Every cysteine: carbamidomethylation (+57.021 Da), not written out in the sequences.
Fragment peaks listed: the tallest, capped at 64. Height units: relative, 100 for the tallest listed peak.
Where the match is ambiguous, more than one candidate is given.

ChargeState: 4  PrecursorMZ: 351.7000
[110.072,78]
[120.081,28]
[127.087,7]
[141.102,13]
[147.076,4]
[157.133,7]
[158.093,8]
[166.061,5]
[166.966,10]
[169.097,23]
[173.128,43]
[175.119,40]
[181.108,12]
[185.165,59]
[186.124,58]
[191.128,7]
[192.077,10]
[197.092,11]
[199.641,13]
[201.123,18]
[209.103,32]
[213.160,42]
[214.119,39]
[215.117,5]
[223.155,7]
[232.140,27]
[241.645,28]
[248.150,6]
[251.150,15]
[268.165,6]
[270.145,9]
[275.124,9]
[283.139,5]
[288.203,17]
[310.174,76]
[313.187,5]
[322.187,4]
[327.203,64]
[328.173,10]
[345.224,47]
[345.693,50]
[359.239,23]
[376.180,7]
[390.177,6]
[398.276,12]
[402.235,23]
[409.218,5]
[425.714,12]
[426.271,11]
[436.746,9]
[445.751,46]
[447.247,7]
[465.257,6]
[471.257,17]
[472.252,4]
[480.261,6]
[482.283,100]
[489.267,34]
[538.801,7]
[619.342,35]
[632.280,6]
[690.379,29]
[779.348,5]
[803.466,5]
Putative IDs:
  IVNVSSLAHHLGR isolated at M+1 0.45
  IVN[+0.9840]VSSLAHHLGR 0.45
Deamidation and a 13C precursor both add about 1 Da.
Source protein: Retinol dehydrogenase 11 (RDH11, Q8TC12); Organism: Homo sapiens; Observed mass: 1402.771 Da (M+1 peak)
Peak identities, taking the likeliest candidate: [(482.283, "y4"), (110.072, "imm. H"), (310.174, "y5++"), (327.203, "b3"), (185.165, "a2"), (186.124, "internal VN-CO"), (345.693, "y6++"), (345.224, "y3"), (445.751, "y8++"), (173.128, "internal SL-CO"), (213.160, "b2"), (175.119, "y1"), (214.119, "internal VN"), (619.342, "y5"), (489.267, "y9++"), (209.103, "internal AH"), (690.379, "y6"), (241.645, "y4++"), (232.140, "y2"), (402.235, "y7++"), (201.123, "internal SL"), (251.150, "internal HL"), (181.108, "internal AH-CO"), (398.276, "a4"), (426.271, "b4"), (275.124, "internal HH"), (436.746, "y8-H2O++"), (158.093, "y1-NH3"), (538.801, "y10++"), (223.155, "internal HL-CO"), (465.257, "y4-NH3"), (480.261, "y9-H2O++"), (313.187, "internal VNV"), (803.466, "y7"), (409.218, "internal SLAH"), (322.187, "internal LAH")]

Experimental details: Source organism: Homo sapiens. Conditions of this sample: material: prostate tissue, FFPE radical prostatectomy; method: Super-SILAC spike-in standard, Q Exactive; extract: whole cell protein extract, FASP digest, SAX fractionation. Cleavage enzyme: trypsin. Fragmented using HCD.